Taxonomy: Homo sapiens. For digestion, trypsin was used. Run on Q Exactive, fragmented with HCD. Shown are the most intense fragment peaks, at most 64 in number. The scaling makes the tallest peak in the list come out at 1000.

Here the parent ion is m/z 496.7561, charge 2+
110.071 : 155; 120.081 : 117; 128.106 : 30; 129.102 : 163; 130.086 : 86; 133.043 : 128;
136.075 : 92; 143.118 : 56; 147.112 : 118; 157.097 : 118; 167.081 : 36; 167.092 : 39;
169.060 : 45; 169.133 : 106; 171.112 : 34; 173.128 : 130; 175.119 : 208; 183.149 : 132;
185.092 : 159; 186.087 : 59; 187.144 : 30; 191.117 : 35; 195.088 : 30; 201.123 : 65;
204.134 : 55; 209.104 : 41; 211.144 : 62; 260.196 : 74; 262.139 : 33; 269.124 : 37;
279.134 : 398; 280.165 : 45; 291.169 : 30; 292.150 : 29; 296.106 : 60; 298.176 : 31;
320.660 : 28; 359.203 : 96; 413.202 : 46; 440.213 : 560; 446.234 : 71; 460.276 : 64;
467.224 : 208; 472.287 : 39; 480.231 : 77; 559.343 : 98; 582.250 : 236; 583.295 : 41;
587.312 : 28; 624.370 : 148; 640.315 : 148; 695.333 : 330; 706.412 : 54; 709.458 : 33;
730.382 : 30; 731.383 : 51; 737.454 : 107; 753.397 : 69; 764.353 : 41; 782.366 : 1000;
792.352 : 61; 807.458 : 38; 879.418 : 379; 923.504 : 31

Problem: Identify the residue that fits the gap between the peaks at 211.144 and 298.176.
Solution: The peaks are 87.032 apart, matching serine (S) with residue mass 87.032.

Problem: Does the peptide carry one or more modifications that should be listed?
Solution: No, none to report.

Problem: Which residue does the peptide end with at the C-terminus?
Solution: Arginine [R].

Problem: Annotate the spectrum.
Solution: y1+ +R 175.12 | y3+ +YE 467.22 | y4+ +D 582.25 | y5+ +L 695.33 | y6+ +S 782.37 | y7+ +P 879.42 | y7++ 440.21 | b2+ +LP 211.14 | b3+ +S 298.18 | y6-H2O+ 764.35 | b3-H2O+ 280.17 | a2+ 183.15 | int(PS-CO) 157.10 | int(PS-H2O) 167.08 | int(SL-CO) 173.13 | int(PS) 185.09 | int(SL) 201.12 | int(PSLD) 413.20 | imm. Y 136.08

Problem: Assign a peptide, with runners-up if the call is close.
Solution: LPSLDYER [very strong]